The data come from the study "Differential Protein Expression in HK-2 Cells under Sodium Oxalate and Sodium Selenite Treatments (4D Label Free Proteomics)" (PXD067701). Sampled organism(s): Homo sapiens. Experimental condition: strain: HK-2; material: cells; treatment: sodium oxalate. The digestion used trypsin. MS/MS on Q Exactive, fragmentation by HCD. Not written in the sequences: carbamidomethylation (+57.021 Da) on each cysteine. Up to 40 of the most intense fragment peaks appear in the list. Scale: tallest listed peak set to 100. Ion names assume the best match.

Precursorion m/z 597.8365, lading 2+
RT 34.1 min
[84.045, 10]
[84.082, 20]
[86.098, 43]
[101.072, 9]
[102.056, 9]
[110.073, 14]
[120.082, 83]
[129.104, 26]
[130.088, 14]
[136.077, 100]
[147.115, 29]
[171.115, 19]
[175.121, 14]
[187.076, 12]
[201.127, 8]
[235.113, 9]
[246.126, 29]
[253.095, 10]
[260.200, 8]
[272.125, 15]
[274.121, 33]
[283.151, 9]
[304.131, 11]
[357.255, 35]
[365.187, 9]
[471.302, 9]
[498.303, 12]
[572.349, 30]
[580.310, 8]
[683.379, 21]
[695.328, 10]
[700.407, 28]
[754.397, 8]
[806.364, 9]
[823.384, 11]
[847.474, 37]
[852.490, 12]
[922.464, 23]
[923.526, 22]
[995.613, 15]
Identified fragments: 147.115 = y1 +K | 260.200 = y2 +L | 852.490 = y7 | 923.526 = y8 +A | 272.125 = b3 +DGV | 129.104 = y1-H2O | 130.088 = y1-NH3 | 84.045 = Imm-E-H2O | 84.082 = Imm-K-NH3 | 86.098 = Imm-L/I | 102.056 = Imm-E | 110.073 = Imm-H
Best hit: DGVANVEHILK (prob. 70%)